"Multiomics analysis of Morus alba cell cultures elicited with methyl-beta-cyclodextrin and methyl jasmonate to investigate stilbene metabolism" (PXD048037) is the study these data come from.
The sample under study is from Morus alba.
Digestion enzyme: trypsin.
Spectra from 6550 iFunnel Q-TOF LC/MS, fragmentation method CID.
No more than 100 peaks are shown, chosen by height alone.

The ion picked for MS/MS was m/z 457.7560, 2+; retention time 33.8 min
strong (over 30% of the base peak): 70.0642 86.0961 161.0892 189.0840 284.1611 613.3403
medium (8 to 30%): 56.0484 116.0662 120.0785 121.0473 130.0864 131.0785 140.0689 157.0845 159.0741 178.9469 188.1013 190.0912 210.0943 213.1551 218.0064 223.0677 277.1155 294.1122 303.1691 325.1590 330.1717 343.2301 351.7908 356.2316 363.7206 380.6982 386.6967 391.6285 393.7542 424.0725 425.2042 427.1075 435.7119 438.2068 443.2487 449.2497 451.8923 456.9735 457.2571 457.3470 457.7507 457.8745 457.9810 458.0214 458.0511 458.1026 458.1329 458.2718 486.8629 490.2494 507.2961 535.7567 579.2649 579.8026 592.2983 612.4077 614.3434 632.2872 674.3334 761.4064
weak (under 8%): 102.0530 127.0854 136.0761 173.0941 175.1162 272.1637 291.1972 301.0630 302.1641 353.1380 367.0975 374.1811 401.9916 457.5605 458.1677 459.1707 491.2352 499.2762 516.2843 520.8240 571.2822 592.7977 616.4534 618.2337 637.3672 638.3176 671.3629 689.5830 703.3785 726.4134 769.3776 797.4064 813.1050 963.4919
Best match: TSLPNINR - 75%; alternatively TSLSHTIR - 20%
Observed mass: 913.497 Da
Identified fragments, assuming the first: 70.0642: immonium P; 86.0961: immonium L/I; 161.0892: a2; 175.1162: y1; 189.0840: b2; 284.1611: b3-H2O; 302.1641: b3; 363.7206: y6²⁺; 449.2497: parent-NH3²⁺; 457.7507: parent²⁺; 516.2843: y4; 613.3403: y5; 614.3434: y5 isotope; 726.4134: y6